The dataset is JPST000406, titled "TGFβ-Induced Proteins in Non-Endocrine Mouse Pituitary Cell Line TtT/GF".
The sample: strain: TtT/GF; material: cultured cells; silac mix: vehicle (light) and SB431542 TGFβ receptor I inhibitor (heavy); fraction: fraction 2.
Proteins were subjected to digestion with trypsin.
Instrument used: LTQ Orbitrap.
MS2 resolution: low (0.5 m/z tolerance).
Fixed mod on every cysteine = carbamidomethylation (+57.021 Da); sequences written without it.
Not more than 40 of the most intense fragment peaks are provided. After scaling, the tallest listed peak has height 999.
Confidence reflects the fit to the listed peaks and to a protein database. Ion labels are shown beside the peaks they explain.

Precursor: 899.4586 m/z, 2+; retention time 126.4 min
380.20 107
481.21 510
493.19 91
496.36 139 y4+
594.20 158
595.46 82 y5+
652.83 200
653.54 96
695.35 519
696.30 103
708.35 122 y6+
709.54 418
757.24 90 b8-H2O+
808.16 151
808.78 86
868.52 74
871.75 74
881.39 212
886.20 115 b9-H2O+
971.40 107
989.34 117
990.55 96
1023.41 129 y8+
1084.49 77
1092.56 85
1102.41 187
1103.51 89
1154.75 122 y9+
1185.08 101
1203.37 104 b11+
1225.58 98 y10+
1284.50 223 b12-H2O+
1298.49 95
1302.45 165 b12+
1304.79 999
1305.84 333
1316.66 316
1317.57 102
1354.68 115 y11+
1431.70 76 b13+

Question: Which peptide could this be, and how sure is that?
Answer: GTGLDEAMEWLVETLK(+6), near certain, 99%

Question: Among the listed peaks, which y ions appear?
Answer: y4, y5, y6, y8, y9, y10 and y11.

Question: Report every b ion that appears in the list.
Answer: b11, b12 and b13.

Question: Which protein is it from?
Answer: ADP-ribosylation factor-like protein 1 (Arl1, P61211), residues 163 to 178.